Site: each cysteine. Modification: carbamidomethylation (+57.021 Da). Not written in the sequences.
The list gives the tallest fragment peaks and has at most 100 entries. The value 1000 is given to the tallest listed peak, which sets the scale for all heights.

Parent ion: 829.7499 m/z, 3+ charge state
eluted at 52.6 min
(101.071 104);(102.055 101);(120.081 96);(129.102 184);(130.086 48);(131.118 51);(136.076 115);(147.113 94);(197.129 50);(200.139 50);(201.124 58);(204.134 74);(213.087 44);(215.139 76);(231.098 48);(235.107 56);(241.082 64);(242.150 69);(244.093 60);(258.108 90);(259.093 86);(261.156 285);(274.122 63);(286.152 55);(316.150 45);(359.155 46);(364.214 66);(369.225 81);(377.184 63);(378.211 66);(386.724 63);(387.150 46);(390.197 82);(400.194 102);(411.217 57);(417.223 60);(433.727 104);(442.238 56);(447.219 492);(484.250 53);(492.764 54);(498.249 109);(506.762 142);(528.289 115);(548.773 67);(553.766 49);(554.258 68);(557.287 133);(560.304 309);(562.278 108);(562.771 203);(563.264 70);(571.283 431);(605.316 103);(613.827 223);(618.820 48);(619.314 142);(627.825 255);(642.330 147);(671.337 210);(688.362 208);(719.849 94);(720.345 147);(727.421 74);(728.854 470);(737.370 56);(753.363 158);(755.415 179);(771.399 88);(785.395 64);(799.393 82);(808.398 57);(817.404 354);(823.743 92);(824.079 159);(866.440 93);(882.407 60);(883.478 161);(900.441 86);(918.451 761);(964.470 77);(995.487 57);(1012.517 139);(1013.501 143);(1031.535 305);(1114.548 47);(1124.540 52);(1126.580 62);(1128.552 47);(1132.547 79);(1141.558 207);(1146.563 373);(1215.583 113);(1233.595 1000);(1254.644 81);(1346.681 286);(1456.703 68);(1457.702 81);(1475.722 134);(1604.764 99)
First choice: RENKNLQEEISDLTEQLGEGGK
Confidence: secure, 99%
Alternatives: none found
Intensity explained: 82% | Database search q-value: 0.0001 | From protein: Myosin-6 (MYH6, P13533) | Organism: Homo sapiens | Measured neutral mass: 2486.228 Da
Peak labels:
101.071	Imm-Q
102.055	Imm-E
129.102	y1-H2O
130.086	y1-NH3
147.113	y1
197.129	int(LT-H2O)
201.124	int(IS)
204.134	y2
213.087	int(TE-H2O)
215.139	int(LT)
231.098	int(TE)
241.082	int(EE-H2O)
242.150	int(LQ)
244.093	int(EN)
258.108	int(QE)
259.093	int(EE)
261.156	y3
286.152	b2
316.150	int(ISD)
359.155	int(TEQ)
378.211	b6^2+
387.150	int(QEE)
390.197	y4
400.194	b3
433.727	b7-NH3^2+
442.238	b7^2+
447.219	y5
498.249	b8-NH3^2+
506.762	b8^2+
528.289	b4
560.304	y6
562.278	b9-H2O^2+
562.771	b9-NH3^2+
571.283	b9^2+
618.820	b10-H2O^2+
619.314	b10-NH3^2+
627.825	b10^2+
642.330	b5
671.337	b11^2+
688.362	y7
719.849	b12-H2O^2+
720.345	b12-NH3^2+
727.421	a6
728.854	b12^2+
755.415	b6
785.395	b13^2+
799.393	y8-H2O
817.404	y8
823.743	precursor-H2O^3+
824.079	precursor-NH3^3+
866.440	b7-NH3
883.478	b7
900.441	b15^2+
918.451	y9
964.470	b16^2+
995.487	b8-NH3
1012.517	b8
1031.535	y10
1124.540	b9-NH3
1128.552	y11-H2O
1141.558	b9
1146.563	y11
1215.583	y12-H2O
1233.595	y12
1254.644	b10
1346.681	y13
1456.703	b12
1457.702	y14-H2O
1475.722	y14
1604.764	y15

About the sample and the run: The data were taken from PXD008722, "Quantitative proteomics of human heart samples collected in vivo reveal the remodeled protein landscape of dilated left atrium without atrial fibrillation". Sample origin: Homo sapiens. Experimental condition: material: right atrium biopsy; clinical group: mitral valve regurgitation; fraction: 10. Protease: trypsin. For these measurements the instrument was Q Exactive and fragmentation was done by HCD.